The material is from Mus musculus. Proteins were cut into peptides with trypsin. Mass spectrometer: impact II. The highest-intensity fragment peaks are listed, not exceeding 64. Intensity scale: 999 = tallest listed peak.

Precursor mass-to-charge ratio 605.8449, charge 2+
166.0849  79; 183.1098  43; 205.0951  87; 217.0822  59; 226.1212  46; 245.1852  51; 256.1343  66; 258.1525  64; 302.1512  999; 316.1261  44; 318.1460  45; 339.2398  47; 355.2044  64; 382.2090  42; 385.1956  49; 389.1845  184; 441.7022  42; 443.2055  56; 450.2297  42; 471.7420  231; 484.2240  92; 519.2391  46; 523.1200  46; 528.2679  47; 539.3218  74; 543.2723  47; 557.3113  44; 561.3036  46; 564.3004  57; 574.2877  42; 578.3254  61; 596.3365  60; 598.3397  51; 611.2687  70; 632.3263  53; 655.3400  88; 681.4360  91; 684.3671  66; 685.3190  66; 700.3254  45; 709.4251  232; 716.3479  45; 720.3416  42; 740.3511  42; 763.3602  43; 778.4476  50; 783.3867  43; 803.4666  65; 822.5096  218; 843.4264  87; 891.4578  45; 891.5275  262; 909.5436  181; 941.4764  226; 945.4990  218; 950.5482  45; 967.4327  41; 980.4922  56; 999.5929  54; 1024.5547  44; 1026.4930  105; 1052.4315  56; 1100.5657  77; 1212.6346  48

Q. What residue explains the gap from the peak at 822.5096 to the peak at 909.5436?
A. gap=87.0340; residue=serine (S); residue mass=87.0320

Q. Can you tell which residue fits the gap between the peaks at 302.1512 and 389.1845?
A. The spacing comes out at 87.0333. That corresponds to serine (S), residue mass 87.0320.

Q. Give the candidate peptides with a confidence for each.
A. TPVGIAGLISPW [secure, 99%]

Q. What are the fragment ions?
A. 302.1512 y2, 891.5275 b10-H2O, 709.4251 b8, 822.5096 b9, 389.1845 y3, 909.5436 b10, 681.4360 a8, 205.0951 y1, 539.3218 b6, 355.2044 b4, 578.3254 b7-H2O, 596.3365 b7

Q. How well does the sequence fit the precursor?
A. We calculate m/z 605.8452, so the error is -0.4 ppm.

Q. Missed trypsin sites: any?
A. There are none.

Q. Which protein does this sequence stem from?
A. 2-aminomuconic semialdehyde dehydrogenase (Aldh8a1, Q8BH00), residues 143 to 154.

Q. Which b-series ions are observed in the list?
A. b4, b6, b7, b8, b9 and b10.